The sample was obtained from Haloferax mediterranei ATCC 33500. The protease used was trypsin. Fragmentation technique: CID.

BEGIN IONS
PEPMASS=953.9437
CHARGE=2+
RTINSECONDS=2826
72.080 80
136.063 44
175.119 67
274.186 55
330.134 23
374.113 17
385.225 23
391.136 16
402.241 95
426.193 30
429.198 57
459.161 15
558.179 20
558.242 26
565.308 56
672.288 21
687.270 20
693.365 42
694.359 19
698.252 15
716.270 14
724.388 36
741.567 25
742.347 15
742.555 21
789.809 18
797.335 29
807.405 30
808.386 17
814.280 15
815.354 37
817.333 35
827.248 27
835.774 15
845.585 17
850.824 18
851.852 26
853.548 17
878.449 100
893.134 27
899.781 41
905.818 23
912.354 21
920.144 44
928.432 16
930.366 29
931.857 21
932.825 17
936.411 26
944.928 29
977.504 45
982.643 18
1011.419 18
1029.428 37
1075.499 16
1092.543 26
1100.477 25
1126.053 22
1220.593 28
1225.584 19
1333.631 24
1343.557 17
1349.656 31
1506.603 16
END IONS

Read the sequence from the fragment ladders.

For precursor m/z 953.9437 and charge 2+: neutral mass 1905.873 Da.

Take water plus a proton (19.018) as the start and read the y series from the C-terminus:
y1 175.119: +156.101 = R
y2 274.186: +99.067 = V
y3 402.241: +128.055 = Q
y4 565.308: +163.067 = Y
y5 693.365: +128.057 = Q
y6 807.405: +114.040 = N
y7 878.449: +71.044 = A
y8 977.504: +99.055 = V
y9 1092.543: +115.039 = D
y10 1220.593: +128.050 = Q
From the final y ion to the full peptide (MH+): 686.29 = an open gap

b ions: N-terminus first, starting mass one proton (1.007):
b? 429.198: +428.191 = an open gap
b? 558.242: +129.044 = E
b? 687.270: +129.028 = E
b? 930.366: +243.096 = maybe D + Q, or E + N, or G + W; order not shown
b? 1029.428: +99.062 = V
b? 1100.477: +71.049 = A

What the steps support is {428.191}EEQDVANQYQVR; they leave the rest open.

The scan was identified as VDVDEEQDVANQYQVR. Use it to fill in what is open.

428.191 Da is VDVD, whose residues add up to 428.191.
Whole peptide: calculated 1905.870 Da, measured 1905.873.

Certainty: very high, 99%
Peak labels: 175.119: y1, 274.186: y2, 402.241: y3, 565.308: y4, 693.365: y5, 807.405: y6, 878.449: y7, 977.504: y8, 1092.543: y9, 1220.593: y10, 1349.656: y11, 429.198: b4, 558.242: b5, 687.270: b6, 815.354: b7, 930.366: b8, 1029.428: b9, 1100.477: b10, 385.225: y3-NH3, 1075.499: y9-NH3, 797.335: b7-H2O, 912.354: b8-H2O, 1011.419: b9-H2O, 944.928: parent-H2O^2+, 72.080: immonium V